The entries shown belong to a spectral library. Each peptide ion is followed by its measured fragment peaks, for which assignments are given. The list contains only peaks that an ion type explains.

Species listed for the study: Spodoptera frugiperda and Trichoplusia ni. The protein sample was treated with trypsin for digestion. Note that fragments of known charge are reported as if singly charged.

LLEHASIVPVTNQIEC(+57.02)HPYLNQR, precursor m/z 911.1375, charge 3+
pic 110.072 / 49 immonium H | pic 169.133 / 11 internal-VP-CO | pic 175.119 / 12 y1+ | pic 197.128 / 11 internal-VP | pic 199.180 / 11 a2+ | pic 201.123 / 11 internal-SI | pic 209.103 / 15 internal-HA | pic 227.175 / 8 b2+ |
pic 249.098 / 9 internal-EH-H2O | pic 267.109 / 19 internal-EH | pic 338.145 / 9 internal-EHA | pic 417.219 / 12 y3+ | pic 465.283 / 10 a4+ | pic 493.278 / 13 b4+ | pic 530.305 / 8 y4+ | pic 536.320 / 9 a5+ |
pic 540.279 / 11 internal-PVTNQ | pic 564.315 / 19 b5+ | pic 633.334 / 13 b6-H2O+ | pic 651.348 / 19 b6+ | pic 693.367 / 8 y5+ | pic 746.420 / 18 b7-H2O+ | pic 764.429 / 15 b7+ | pic 790.420 / 100 y6+ |
pic 863.499 / 35 b8+ | pic 927.474 / 25 y7+ | pic 1087.511 / 29 y8+ | pic 1216.552 / 41 y9+ | pic 1329.634 / 23 y10+ | pic 1571.740 / 12 y12+ | pic 1672.784 / 25 y13+ | pic 1850.887 / 15 y15-H2O+ |
pic 1868.905 / 86 y15+ | pic 1967.969 / 18 y16+
Assignment confidence: 99%

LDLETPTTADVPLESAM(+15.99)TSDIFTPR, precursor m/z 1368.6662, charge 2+
pic 175.119 / 9 y1+ | pic 199.108 / 11 internal-TP | pic 201.123 / 7 a2+ | pic 229.118 / 17 b2+ | pic 243.134 / 15 internal-LE | pic 272.172 / 27 y2+ | pic 282.145 / 15 internal-TPT-H2O | pic 300.155 / 10 internal-TPT |
pic 326.170 / 12 internal-LET-H2O | pic 330.165 / 8 internal-LES | pic 342.202 / 9 b3+ | pic 344.181 / 11 internal-LET | pic 373.220 / 16 y3+ | pic 459.208 / 10 internal-DLET | pic 471.244 / 8 b4+ | pic 486.219 / 54 internal-PTTAD |
pic 520.288 / 14 y4+ | pic 554.283 / 8 b5-H2O+ | pic 585.286 / 12 internal-PTTADV | pic 633.372 / 31 y5+ | pic 835.426 / 11 y7+ | pic 936.483 / 9 y8+ | pic 1177.584 / 17 y11-CH4SO+ | pic 1241.583 / 13 y11+ |
pic 1306.624 / 8 y12-CH4SO+ | pic 1516.764 / 100 y14-CH4SO+ | pic 1562.763 / 8 y14-H2O+ | pic 1580.759 / 78 y14+ | pic 1615.839 / 9 y15-CH4SO+ | pic 1730.863 / 8 y16-CH4SO+ | pic 1794.869 / 7 y16+ | pic 1801.889 / 9 y17-CH4SO+ |
pic 2101.041 / 17 y20-CH4SO+
Assignment confidence: 99%

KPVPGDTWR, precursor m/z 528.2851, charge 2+
pic 158.092 / 6 y1-NH3+ | pic 169.134 / 24 internal-PV-CO | pic 175.119 / 38 y1+ | pic 197.129 / 10 internal-PV | pic 226.155 / 13 b2+ | pic 307.213 / 25 b3-H2O+ | pic 308.194 / 8 b3-NH3+ | pic 325.223 / 13 b3+ |
pic 462.246 / 19 y3+ | pic 731.347 / 100 y6+ | pic 830.415 / 17 y7+ | pic 927.469 / 40 y8+
Assignment confidence: 99%

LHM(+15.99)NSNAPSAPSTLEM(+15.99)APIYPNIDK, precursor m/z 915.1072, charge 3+
pic 147.113 / 7 y1+ | pic 167.081 / 14 internal-PS-H2O | pic 183.149 / 18 internal-PI-CO | pic 185.092 / 9 internal-PS | pic 211.144 / 13 internal-PI | pic 212.103 / 19 internal-PN | pic 238.118 / 12 internal-APS-H2O | pic 251.150 / 12 b2+ |
pic 256.129 / 6 internal-APS | pic 262.140 / 17 y2+ | pic 268.129 / 19 internal-PST-H2O | pic 286.139 / 7 internal-PST | pic 325.187 / 10 internal-PNI | pic 375.223 / 10 y3+ | pic 440.213 / 19 internal-PNID | pic 489.267 / 6 y4+ |
pic 511.230 / 7 b10-H2O++ | pic 528.267 / 9 internal-PSTLE | pic 569.297 / 7 y5-NH3+ | pic 586.319 / 100 y5+ | pic 603.277 / 6 b12-H2O++ | pic 675.306 / 7 internal-PSTLEM(+15.99) | pic 713.304 / 8 b6+ | pic 720.340 / 17 b7-CH4SO+ |
pic 749.384 / 38 y6+ | pic 767.314 / 7 b7-NH3+ | pic 784.339 / 50 b7+ | pic 959.520 / 69 y8+ | pic 975.464 / 12 b10-CH4SO+ | pic 1021.446 / 13 b10-H2O+ | pic 1030.558 / 17 y9+ | pic 1039.461 / 28 b10+ |
pic 1113.594 / 7 y10-CH4SO+ | pic 1177.585 / 9 y10+ | pic 1242.628 / 6 y11-CH4SO+
Assignment confidence: 99%

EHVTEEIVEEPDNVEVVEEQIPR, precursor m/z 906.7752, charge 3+
pic 175.119 / 19 y1+ | pic 201.123 / 16 internal-VT | pic 213.087 / 26 internal-PD | pic 229.118 / 30 internal-VE | pic 241.082 / 10 internal-EE-H2O | pic 249.098 / 19 b2-H2O+ | pic 255.145 / 17 y2-NH3+ | pic 259.092 / 17 internal-EE |
pic 267.109 / 37 b2+ | pic 272.172 / 100 y2+ | pic 327.130 / 63 internal-PDN | pic 348.166 / 11 b3-H2O+ | pic 358.161 / 9 internal-VEE | pic 366.177 / 39 b3+ | pic 385.256 / 21 y3+ | pic 426.198 / 21 internal-PDNV |
pic 467.226 / 11 b4+ | pic 513.315 / 24 y4+ | pic 555.239 / 19 internal-PDNVE | pic 578.256 / 11 b5-H2O+ | pic 596.268 / 13 b5+ | pic 642.357 / 36 y5+ | pic 707.298 / 19 b6-H2O+ | pic 725.309 / 44 b6+ |
pic 771.399 / 55 y6+ | pic 820.383 / 15 b7-H2O+ | pic 838.394 / 53 b7+ | pic 870.467 / 76 y7+ | pic 937.462 / 30 b8+ | pic 969.536 / 49 y8+ | pic 1066.505 / 23 b9+ | pic 1080.568 / 9 y9-H2O+ |
pic 1098.579 / 76 y9+ | pic 1195.547 / 25 b10+ | pic 1197.643 / 10 y10+ | pic 1523.770 / 19 y13+
Assignment confidence: 99%